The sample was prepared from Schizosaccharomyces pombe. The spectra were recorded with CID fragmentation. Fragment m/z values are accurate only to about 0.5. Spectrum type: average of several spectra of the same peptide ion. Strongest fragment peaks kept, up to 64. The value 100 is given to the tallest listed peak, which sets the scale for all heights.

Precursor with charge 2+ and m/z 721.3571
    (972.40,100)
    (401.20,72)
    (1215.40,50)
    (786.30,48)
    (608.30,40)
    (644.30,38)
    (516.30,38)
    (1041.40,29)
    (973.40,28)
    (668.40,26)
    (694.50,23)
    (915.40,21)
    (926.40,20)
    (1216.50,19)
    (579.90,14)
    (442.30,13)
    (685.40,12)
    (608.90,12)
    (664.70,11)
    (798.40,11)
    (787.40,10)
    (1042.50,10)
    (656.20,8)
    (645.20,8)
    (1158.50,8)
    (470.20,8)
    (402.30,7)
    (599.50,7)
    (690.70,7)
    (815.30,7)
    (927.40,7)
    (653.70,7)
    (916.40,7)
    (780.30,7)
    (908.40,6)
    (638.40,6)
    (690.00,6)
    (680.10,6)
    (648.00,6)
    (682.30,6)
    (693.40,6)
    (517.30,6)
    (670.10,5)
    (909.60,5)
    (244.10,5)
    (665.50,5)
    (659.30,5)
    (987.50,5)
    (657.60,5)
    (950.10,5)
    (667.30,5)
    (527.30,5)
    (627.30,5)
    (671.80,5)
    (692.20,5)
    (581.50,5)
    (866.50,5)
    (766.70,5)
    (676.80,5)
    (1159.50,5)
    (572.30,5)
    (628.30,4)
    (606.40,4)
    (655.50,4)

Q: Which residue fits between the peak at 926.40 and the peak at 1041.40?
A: Spacing 115.00 -> aspartate (D), residue mass 115.03.

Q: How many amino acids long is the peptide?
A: A total of 13 residues.

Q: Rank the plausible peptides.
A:
1) IIGWGEAAQDPER (0.99)

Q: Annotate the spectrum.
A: y3 = 401.20, y3 iso1 = 402.30, a4 = 442.30, b4 = 470.20, y4 = 516.30, y4 iso1 = 517.30, b5 = 527.30, y10 2+ = 579.90, y11 2+ = 608.30, y5-NH3 = 627.30, b6-H2O = 638.40, y5 = 644.30, y5 iso1 = 645.20, y12 2+ = 664.70, b8-H2O = 780.30, y7 = 786.30, y7 iso1 = 787.40, b8 = 798.40, b9-H2O = 908.40, y8 = 915.40, y8 iso1 = 916.40, b9 = 926.40, b9 iso1 = 927.40, y9 = 972.40, y9 iso1 = 973.40, b10 = 1041.40, b10 iso1 = 1042.50, y10 = 1158.50, y10 iso1 = 1159.50, y11 = 1215.40, y11 iso1 = 1216.50

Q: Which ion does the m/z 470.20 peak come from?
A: That's b4 at m/z 470.20, in other words the first 4 residues (IIGW), charge 1+.

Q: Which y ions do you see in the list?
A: y3, y4, y5, y7, y8, y9, y10, y11 and y12.

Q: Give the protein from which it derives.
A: Acetyl-CoA acetyltransferase (erg10, Q9UQW6), residues 278 to 290.